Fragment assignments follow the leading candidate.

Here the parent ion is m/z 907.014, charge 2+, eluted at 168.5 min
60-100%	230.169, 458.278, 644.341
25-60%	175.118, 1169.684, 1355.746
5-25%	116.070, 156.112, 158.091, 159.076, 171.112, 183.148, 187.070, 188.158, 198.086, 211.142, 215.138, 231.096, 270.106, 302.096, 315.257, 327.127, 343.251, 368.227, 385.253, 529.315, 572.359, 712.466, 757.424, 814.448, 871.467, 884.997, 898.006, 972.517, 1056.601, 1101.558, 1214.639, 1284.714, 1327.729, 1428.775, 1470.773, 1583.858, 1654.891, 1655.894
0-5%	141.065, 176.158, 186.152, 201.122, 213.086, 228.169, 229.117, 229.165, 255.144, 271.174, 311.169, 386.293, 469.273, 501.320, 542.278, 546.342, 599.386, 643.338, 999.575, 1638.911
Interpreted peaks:
141.065 → int. GT-H2O
158.091 → y1-NH3
159.076 → int. GT
171.112 → int. LG
175.118 → y1
183.148 → int. PL-CO
187.070 → int. DA
201.122 → int. DL-CO
211.142 → int. PL
213.086 → int. TE-H2O
215.138 → int. LT
229.117 → int. DL
230.169 → tag ion
231.096 → int. TE
271.174 → y2-NH3
302.096 → int. DAD
315.257 → a1
343.251 → b1
368.227 → y3-NH3
385.253 → y3
458.278 → b2
469.273 → y4-NH3
501.320 → a3
529.315 → b3
599.386 → y5
644.341 → b4
712.466 → y6
757.424 → b5
814.448 → b6
871.467 → b7
898.006 → p-H2O²⁺
972.517 → b8
999.575 → y9
1056.601 → y10
1101.558 → b9
1169.684 → y11
1214.639 → b10
1284.714 → y12
1327.729 → b11
1355.746 → y13
1428.775 → b12
1470.773 → y14
1638.911 → b14
Candidate: (+229.16)-LDADLGGTEILTPLR
Confidence: 99%
Mods: a TMT 6/10/11-plex tag on the N-terminus | Share of listed intensity explained: 83% | Cleavages seen: 13 of 14 | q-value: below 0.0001 | Taxon: Rattus norvegicus | Neutral mass: 1812.013 Da

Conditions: The study covers Mus musculus and Rattus norvegicus. The study asks how soluble guanylyl cyclase (GC1) alpha subunit transfers nitrosothiols to other proteins (transnitrosation) under oxidative stress, including to oxidized thioredoxin 1 and RhoA. Cysteine S-nitrosation targets were identified by TMT-labelled quantitative proteomics with biotin-switch enrichment of modified peptides. Proteolysis: trypsin. Measured on Q Exactive HF.